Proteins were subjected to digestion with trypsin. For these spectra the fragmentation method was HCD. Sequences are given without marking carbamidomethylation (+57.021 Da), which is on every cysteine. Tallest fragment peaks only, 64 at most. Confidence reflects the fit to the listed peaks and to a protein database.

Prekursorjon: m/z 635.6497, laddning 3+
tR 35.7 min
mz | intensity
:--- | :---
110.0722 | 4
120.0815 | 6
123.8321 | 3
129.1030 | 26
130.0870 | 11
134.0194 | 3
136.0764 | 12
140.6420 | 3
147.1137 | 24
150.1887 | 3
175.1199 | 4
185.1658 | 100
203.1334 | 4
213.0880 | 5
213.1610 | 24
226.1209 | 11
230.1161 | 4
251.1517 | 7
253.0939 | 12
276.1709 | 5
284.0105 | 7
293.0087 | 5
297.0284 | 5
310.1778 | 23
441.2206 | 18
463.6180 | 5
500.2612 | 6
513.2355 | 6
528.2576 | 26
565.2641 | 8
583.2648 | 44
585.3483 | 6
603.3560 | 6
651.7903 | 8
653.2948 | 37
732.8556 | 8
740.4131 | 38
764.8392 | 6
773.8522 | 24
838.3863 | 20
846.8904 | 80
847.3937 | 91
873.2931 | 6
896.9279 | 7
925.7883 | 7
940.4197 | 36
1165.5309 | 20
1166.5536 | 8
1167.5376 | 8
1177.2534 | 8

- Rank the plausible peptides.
  LVFKDHPQGTEPDMYK
Chance of being right: 0.99

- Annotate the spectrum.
  185.1658 is a2 | 847.3937 is y14^2+ 13C | 846.8904 is y14^2+ | 583.2648 is y10^2+ | 740.4131 is b6 | 653.2948 is y5 | 940.4197 is y8 | 528.2576 is internal FKDH | 129.1030 is y1-H2O | 213.1610 is b2 | 147.1137 is y1 | 310.1778 is y2 | 1165.5309 is y10 | 838.3863 is y14-NH3^2+ | 441.2206 is y3 | 136.0764 is immonium Y | 253.0939 is internal DH | 130.0870 is y1-NH3 | 226.1209 is internal PQ | 732.8556 is b13^2+ | 651.7903 is y11^2+ | 585.3483 is b5-H2O | 120.0815 is immonium F | 764.8392 is y13-NH3^2+ | 513.2355 is internal PQGTE | 603.3560 is b5 | 276.1709 is internal FK | 213.0880 is internal PD | 110.0722 is immonium H

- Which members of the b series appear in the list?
  b2, b5, b6 and b13.